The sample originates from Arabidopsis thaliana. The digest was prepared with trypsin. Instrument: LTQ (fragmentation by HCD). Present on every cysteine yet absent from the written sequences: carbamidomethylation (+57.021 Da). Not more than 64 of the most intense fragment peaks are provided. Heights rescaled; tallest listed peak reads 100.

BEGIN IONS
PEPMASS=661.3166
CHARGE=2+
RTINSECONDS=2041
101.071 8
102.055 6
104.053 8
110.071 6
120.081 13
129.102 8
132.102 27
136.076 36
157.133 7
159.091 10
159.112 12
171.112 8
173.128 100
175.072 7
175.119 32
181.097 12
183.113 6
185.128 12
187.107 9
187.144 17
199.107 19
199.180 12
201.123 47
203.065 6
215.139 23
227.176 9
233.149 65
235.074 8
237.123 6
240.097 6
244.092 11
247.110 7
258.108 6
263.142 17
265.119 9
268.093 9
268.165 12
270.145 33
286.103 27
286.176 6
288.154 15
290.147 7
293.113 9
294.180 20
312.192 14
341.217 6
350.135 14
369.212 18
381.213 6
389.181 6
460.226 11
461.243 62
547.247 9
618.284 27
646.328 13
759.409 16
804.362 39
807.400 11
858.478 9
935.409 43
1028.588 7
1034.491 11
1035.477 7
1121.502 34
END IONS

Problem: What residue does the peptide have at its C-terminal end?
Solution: R, that is, arginine.

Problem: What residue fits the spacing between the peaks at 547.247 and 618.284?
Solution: Subtraction gives 71.037, which matches the residue mass of alanine (A) (71.037).

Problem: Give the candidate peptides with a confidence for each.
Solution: SISVMWAQEDR
Confidence: confident, 99%

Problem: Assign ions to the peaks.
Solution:
175.119 y1
290.147 y2
547.247 y4
618.284 y5
804.362 y6
935.409 y7
1121.502 y9
201.123 b2
288.154 b3
183.113 b2-H2O
270.145 b3-H2O
369.212 b4-H2O
173.128 a2
159.112 int SV-CO
187.107 int SV
240.097 int QE-H2O
258.108 int QE
101.071 Q immonium
102.055 E immonium
104.053 M immonium
159.091 W immonium